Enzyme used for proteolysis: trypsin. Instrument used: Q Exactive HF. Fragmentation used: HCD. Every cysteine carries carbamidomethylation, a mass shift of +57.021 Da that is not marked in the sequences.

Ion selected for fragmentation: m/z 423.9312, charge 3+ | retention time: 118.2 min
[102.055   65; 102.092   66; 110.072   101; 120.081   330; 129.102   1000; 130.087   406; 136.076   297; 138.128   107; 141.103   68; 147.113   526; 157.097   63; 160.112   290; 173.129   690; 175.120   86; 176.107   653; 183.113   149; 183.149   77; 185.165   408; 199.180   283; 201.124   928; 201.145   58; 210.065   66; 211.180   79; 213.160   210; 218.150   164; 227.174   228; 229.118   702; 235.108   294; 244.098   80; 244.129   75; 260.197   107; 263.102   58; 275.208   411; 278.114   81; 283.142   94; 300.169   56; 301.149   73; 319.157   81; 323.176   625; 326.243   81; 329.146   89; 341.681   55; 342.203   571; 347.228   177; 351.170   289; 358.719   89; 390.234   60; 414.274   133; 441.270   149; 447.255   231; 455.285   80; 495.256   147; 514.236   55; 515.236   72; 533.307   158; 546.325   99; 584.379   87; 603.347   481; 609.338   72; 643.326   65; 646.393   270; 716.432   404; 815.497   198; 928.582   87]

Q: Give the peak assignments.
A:
147.113: y1 +K
275.208: y2 +K
390.234: y3 +D
447.255: y4 +G
546.325: y5 +V
603.347: y6 +G
716.432: y7 +L
358.719: y7++
815.497: y8 +V
928.582: y9 +L
229.118: b2 +ID
342.203: b3 +I
455.285: b4 +L
129.102: y1-H2O
130.087: y1-NH3
201.124: a2
301.149: internal GDK
326.243: internal ILV
329.146: internal GVGD
441.270: internal DILV

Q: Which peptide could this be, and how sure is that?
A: IDILVLGVGDKK [0.99]

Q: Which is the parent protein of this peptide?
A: NADH dehydrogenase [ubiquinone] 1 alpha subcomplex assembly factor 3 (nuaf-3, Q93931, Caenorhabditis elegans), residues 125 to 136.

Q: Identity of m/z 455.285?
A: m/z 455.285 represents b4, namely the first 4 residues (IDIL), charge 1+.